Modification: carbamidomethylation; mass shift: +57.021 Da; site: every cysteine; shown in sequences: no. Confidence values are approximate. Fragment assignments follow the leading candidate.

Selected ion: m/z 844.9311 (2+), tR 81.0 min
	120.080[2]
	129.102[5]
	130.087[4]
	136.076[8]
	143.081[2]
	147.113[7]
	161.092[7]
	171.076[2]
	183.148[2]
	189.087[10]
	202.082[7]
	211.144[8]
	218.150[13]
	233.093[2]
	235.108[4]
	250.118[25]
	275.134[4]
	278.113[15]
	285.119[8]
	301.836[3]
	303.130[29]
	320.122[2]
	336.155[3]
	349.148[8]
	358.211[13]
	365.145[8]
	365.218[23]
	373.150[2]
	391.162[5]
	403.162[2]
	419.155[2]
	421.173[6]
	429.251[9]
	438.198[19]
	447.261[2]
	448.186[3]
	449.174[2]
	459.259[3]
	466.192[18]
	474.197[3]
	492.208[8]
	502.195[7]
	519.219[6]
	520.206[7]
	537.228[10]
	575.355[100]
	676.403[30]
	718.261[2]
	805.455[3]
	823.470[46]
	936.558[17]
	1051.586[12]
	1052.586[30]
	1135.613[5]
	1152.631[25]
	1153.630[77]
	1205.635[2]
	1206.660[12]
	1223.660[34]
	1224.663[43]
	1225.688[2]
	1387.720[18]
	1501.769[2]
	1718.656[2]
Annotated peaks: 147.113 y1 +K, 218.150 y2 +A, 365.218 y3 +F, 575.355 y5 +PL, 676.403 y6 +T, 823.470 y7 +F, 936.558 y8 +I, 1051.586 y9 +D, 1152.631 y10 +T, 1223.660 y11 +A, 189.087 b2 +TS, 303.130 b3 +N, 466.192 b4 +Y, 537.228 b5 +A, 129.102 y1-H2O, 130.087 y1-NH3, 805.455 y7-H2O, 1135.613 y10-NH3, 171.076 b2-H2O, 285.119 b3-H2O, 448.186 b4-H2O, 519.219 b5-H2O, 520.206 b5-NH3, 161.092 a2, 275.134 a3, 438.198 a4, 183.148 internal PL-CO, 202.082 internal SN, 211.144 internal PL, 235.108 internal YA, 250.118 internal NY-CO, 278.113 internal NY, 336.155 internal YAT, 349.148 internal NYA, 358.211 internal PLF, 365.145 internal SNY, 429.251 internal PLFA, 459.259 internal IFTP, 120.080 Imm-F, 136.076 Imm-Y, 1224.663 y11 isotope
Top hit: TSNYATDIFTPLFAK (confident, 99%)
Mods: none
Error: +1.1 ppm
Share of listed intensity explained: 76%
Bonds covered: 12 of 14
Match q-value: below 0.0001

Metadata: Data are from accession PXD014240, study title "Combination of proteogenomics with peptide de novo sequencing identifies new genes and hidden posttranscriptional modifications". This one is from Sordaria macrospora. Sample conditions: strain: R19027 (wild type); genotype: wild type; genome: PRJNA391581; material: mycelium; time: 7 days; medium: BMM liquid medium; method: trypsin digestion, pH 8. Protease used: trypsin.